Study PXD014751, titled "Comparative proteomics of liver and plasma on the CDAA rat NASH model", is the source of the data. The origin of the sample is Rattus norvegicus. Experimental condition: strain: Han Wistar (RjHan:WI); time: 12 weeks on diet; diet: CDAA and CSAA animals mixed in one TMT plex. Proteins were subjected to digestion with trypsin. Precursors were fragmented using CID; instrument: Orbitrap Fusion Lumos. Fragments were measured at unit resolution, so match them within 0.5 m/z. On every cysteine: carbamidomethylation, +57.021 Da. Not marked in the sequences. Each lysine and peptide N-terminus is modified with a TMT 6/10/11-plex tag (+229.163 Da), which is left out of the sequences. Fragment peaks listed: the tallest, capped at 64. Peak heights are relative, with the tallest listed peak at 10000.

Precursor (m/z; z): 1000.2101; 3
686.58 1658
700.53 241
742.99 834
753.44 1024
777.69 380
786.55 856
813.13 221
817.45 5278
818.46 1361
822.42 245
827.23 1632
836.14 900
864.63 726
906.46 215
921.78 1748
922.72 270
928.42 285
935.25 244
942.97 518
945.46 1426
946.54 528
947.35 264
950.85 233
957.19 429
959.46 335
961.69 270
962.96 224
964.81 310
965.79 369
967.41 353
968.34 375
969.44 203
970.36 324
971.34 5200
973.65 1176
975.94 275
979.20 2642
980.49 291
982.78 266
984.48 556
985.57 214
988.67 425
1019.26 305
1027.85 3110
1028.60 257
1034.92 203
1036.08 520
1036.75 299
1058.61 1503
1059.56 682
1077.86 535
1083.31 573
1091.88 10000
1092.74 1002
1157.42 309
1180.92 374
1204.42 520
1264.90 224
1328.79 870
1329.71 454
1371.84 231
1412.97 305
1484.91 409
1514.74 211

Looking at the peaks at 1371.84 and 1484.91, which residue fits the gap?
Subtraction gives 113.07, which matches the residue mass of leucine or isoleucine (L/I) (113.08).

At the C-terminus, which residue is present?
R, that is, arginine.

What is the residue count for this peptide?
Its length is 25 residues.

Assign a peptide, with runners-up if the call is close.
LKPECLGDISVGNVLQPGAGAAM[Oxidation]AR - 0.99

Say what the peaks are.
1091.88 b16(2+)
817.45 y9
971.34 b14(2+)
1027.85 b15(2+)
921.78 b13(2+)
686.58 b8(2+)
827.23 b11-H2O(2+)
1058.61 y11
945.46 y10
818.46 y9 iso1
836.14 b11(2+)
1328.79 y14 or y24(2+)
786.55 b10(2+)
742.99 b9(2+)
864.63 b12(2+)
1059.56 y11 iso1
946.54 y10 iso1
1204.42 b19(2+)
957.19 y20(2+)
1484.91 b9
1412.97 b24(2+)
700.53 b2
1371.84 b8
1514.74 y16

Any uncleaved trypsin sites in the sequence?
No.

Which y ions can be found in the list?
y9, y10, y11, y16 and y20.

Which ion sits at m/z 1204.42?
The annotation at m/z 1204.42 is b19(2+), which stands for the first 19 residues (LKPECLGDISVGNVLQPGA), charge 2+.